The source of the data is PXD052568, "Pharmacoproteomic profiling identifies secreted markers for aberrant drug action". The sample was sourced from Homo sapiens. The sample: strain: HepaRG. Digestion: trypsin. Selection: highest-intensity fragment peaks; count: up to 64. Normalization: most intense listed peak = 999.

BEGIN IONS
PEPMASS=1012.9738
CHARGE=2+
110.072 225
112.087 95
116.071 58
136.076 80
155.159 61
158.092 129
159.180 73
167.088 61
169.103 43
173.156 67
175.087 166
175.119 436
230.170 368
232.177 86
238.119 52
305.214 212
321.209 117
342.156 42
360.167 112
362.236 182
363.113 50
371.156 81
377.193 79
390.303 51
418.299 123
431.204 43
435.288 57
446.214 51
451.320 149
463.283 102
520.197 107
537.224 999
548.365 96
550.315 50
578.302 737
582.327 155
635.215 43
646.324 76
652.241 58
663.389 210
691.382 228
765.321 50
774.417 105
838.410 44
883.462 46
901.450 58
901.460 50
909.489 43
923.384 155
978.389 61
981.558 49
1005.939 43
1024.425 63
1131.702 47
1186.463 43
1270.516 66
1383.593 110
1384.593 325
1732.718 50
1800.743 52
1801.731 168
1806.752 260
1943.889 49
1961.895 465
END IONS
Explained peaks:
y1 +R: 175.119
y2 +W[+15.9949]: 377.193
y3 +C[+57.0215]: 537.224
b1 +[+304.2071]-G: 362.236
b2 +T: 463.283
y1-NH3: 158.092
y2-NH3: 360.167
y3-NH3: 520.197
a2: 435.288
a3: 550.315
internal-C[+57.0215]W[+15.9949]: 363.113
imm(R-NH3): 112.087
imm(Y): 136.076
intact tag: 305.214
Best candidate: [+304.2071]-GTDIM[+15.9949]YTGTLDC[+57.0215]W[+15.9949]R (confidence 0.90)
Mods: a TMTpro tag on the N-terminus, oxidation on M5, carbamidomethylation on C12 and oxidation on W13; Matched intensity: 31%; Bonds covered: 5 of 13; From protein: ADP/ATP translocase 2 (SLC25A5, P05141); Protein positions: 246-259